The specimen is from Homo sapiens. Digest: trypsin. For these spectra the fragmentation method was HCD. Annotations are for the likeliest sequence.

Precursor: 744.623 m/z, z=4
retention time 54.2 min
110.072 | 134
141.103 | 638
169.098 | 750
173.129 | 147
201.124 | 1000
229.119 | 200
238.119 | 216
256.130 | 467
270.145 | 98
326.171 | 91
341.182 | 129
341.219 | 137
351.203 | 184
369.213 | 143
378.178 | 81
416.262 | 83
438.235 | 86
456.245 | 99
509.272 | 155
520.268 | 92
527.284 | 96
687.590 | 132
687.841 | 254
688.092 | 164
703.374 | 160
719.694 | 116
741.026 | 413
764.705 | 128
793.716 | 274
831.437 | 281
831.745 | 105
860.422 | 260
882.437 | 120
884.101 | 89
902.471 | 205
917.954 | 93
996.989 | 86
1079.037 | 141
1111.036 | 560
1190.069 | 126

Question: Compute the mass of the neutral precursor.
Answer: With 1.00728 as the proton mass, (m/z − 1.00728) × 4 = 2974.463 Da.

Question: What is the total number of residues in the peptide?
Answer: A total of 28 residues.

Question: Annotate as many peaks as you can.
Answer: imm H (110.072); PA-CO internal (141.103); PA internal (169.098); a2 (201.124); b2 (229.119); PAS-H2O internal (238.119); PAS internal (256.130); b3 (326.171); LPAS internal (369.213); y3 (416.262); PASLS internal (456.245); y9 2+ (520.268); PASLSA internal (527.284); y26 4+ (687.590); y26 4+ isotope (687.841); y26 4+ 2nd isotope (688.092); y6 (703.374); y20 3+ (741.026); y21 3+ (764.705); y22 3+ (793.716); y7 (831.437); y24 3+ (860.422); y15 2+ (882.437); y25 3+ (884.101); y8 (902.471); y16 2+ (917.954); y18 2+ (996.989); y20-CH4SO 2+ (1079.037); y20 2+ (1111.036); y22 2+ (1190.069)

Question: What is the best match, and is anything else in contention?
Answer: DLPASLSAPMSAAHQLQAM[+15.9949]HAQSAELQR [99%]